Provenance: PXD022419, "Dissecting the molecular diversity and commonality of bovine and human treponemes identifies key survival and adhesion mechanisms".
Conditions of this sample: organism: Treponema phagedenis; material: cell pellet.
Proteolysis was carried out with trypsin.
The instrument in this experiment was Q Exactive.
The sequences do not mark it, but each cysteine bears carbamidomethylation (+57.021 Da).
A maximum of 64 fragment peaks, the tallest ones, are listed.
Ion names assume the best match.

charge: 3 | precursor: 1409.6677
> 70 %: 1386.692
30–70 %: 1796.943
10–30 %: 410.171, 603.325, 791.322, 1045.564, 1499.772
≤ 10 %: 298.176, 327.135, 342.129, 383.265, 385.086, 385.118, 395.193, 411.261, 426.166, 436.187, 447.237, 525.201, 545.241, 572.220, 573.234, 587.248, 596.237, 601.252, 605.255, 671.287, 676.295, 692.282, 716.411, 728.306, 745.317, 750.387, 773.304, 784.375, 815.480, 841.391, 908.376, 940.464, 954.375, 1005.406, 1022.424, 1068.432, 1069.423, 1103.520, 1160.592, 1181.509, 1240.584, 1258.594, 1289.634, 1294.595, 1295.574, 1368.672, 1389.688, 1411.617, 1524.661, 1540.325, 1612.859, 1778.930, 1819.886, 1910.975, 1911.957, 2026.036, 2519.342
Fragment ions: y3 +YHK at 447.24 | y5 +GV at 603.33 | y6 +L at 716.41 | y7 +V at 815.48 | y9 +TE at 1045.56 | y10 +N[+0.9840] at 1160.59 | y11 +E at 1289.63 | y12 +P at 1386.69 | y13 +I at 1499.77 | y13^2 at 750.39 | y14 +I at 1612.86 | y16 +PS at 1796.94 | y17 +D at 1911.96 | b3 +FFD at 410.17 | b4 +Y at 573.23 | b7 +YTA at 908.38 | b8 +N at 1022.42 | y12-18 at 1368.67 | y16-18 at 1778.93 | b8-17 at 1005.41 | a4 at 545.24 | int(PSI) at 298.18 | int(YY) at 327.14 | int(PEN[+0.9840]) at 342.13 | int(PSII) at 411.26 | int(FDY) at 426.17 | int(PEN[+0.9840]TE) at 572.22 | int(PGSTFD) at 605.26 | int(PEN[+0.9840]TEV) at 671.29
ID: FFDYYTANPGSTFDADYNLLDPSIIPEN[+0.9840]TEVLGVYHK
Certainty: strong
Modifications: deamidation on N28; Intensity explained: 75%; Bonds covered: 16 of 36; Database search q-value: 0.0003; Protein match: Protein translocase subunit SecD (secD, A0A0B7H0V4); Residues: 246-282; Precursor neutral mass: 4225.981 Da; Order not fixed by the main ion series: F1-D3, Y5-A7, P9-L20, P22-S23, T29-E30, G33-V34, Y35-K37